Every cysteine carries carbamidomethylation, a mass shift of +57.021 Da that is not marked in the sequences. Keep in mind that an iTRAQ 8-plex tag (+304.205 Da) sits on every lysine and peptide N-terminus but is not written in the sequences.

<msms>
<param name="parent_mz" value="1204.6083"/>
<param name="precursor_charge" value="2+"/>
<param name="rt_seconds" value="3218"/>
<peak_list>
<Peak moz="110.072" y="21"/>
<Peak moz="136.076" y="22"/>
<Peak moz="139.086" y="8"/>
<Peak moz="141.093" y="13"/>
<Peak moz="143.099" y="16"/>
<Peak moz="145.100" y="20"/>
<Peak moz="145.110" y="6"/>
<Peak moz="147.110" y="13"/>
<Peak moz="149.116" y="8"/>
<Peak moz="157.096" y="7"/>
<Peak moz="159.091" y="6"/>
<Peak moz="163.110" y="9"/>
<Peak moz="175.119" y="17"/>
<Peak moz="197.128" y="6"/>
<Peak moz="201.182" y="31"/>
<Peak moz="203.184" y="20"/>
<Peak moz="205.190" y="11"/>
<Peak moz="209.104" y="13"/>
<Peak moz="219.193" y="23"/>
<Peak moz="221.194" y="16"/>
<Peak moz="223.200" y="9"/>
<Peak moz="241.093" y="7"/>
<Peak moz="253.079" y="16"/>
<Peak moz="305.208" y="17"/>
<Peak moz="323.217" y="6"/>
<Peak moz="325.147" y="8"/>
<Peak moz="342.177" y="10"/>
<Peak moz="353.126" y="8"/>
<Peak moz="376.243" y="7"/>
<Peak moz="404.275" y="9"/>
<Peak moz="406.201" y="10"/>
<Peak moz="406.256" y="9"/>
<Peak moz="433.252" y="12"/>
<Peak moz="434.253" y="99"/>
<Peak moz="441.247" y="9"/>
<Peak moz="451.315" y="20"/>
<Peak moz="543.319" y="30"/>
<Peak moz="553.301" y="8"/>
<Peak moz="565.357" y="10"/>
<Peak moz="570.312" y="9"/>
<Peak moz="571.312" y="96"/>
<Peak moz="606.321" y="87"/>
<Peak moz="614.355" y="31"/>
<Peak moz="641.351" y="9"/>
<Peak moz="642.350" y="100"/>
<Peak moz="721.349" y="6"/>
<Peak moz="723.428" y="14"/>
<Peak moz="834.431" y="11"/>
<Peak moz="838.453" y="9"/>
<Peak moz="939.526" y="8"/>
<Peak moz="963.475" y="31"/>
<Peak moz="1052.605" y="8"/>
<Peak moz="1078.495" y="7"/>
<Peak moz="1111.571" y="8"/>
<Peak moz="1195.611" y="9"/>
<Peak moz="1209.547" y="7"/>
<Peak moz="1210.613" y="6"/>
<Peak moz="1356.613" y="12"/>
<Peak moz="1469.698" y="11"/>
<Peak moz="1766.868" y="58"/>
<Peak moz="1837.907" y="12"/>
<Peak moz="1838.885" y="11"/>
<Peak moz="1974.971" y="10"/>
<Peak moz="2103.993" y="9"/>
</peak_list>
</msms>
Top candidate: EHAPSIIFMDEIDSIGSSR (confidence 0.99)
Modifications: only the fixed ones
Precursor error: +1.0 ppm
Cleavages seen: 13 of 18
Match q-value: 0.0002
Protein match: AAA+ ATPase domain-containing protein (C7M84_003186, A0A3R7MCD0)
Observed mass: 2407.202 Da
Stretches of unproven order: P4-I6, S14-I15, G16-S18
Identified fragments: 110.07 (imm. H), 175.12 (y1), 209.10 (internal HA), 406.20 (y4), 406.26 (a1), 434.25 (b1), 543.32 (a2), 553.30 (b2-H2O), 571.31 (b2), 606.32 (y6), 614.36 (a3), 642.35 (b3), 721.35 (y7), 834.43 (y8), 939.53 (b6), 963.48 (y9), 1052.61 (b7), 1078.50 (y10), 1195.61 (p-H2O²⁺), 1209.55 (y11), 1356.61 (y12), 1469.70 (y13), 1766.87 (y16), 1837.91 (y17), 1974.97 (y18)

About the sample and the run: Source organism: Penaeus vannamei. Conditions of this sample: material: hepatopancreas; treatment: white spot syndrome virus infection; time: 12 h post infection. enzyme=trypsin. Tandem mass spectra were obtained on Q Exactive HF.